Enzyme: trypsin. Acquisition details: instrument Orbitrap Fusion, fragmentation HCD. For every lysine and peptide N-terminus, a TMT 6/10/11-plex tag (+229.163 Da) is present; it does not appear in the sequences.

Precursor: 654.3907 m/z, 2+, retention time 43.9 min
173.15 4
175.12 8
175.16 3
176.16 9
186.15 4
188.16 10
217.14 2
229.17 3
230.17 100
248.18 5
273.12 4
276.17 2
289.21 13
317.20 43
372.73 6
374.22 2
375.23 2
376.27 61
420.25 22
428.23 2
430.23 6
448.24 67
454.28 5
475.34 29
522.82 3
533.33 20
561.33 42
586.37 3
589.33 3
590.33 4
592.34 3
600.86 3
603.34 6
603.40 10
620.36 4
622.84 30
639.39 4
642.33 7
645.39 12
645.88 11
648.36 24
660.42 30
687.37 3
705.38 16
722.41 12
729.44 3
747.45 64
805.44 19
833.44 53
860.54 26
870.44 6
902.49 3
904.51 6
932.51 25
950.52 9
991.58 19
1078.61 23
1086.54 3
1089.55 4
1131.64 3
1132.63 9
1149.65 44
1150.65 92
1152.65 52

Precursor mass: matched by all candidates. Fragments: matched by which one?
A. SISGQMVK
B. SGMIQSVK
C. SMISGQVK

It is C, SMISGQVK. Compare the matched b and y ions: 6 for A, 7 for B and 14 for C.

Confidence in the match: 99%
Peak annotations: 230.17 cleaved tag; 273.12 int SGQ; 289.21 a1; 317.20 b1; 376.27 y1; 420.25 a2; 430.23 b2-H2O; 448.24 b2; 475.34 y2; 533.33 a3; 561.33 b3; 586.37 y3-NH3; 603.40 y3; 620.36 a4; 645.39 prec-H2O^2; 645.88 prec-NH3^2; 648.36 b4; 660.42 y4; 687.37 b5-H2O; 705.38 b5; 729.44 y5-H2O; 747.45 y5; 805.44 a6; 833.44 b6; 860.54 y6; 904.51 a7; 932.51 b7; 991.58 y7